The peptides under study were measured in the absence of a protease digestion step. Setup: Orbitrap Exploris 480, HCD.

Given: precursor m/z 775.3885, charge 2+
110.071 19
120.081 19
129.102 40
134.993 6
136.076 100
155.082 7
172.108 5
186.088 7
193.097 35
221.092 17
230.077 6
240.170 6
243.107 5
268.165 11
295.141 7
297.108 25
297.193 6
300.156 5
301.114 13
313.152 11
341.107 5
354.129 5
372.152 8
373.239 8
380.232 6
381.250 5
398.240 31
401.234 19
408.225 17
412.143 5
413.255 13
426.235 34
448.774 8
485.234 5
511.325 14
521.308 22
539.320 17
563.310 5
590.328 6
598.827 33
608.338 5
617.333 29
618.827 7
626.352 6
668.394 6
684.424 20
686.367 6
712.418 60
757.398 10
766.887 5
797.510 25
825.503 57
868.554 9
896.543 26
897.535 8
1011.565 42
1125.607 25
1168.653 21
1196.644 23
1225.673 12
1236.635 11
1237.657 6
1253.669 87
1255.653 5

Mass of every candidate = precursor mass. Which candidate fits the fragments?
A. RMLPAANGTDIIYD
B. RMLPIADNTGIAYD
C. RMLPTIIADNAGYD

Answer: C, RMLPTIIADNAGYD.

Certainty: very high
Assignments: 297.11: y2; 354.13: y3; 401.23: b3; 712.42: b6; 825.50: b7; 413.26: b7++; 896.54: b8; 448.77: b8++; 1011.57: b9; 1125.61: b10; 563.31: b10++; 1196.64: b11; 598.83: b11++; 1253.67: b12; 1236.64: b12-NH3; 618.83: b12-NH3++; 373.24: a3; 684.42: a6; 797.51: a7; 1168.65: a11; 1225.67: a12; 186.09: int NA; 193.10: int GY-CO; 221.09: int GY; 230.08: int DN; 243.11: int NAG; 300.16: int IAD; 301.11: int ADN; 372.15: int ADNA; 136.08: imm. Y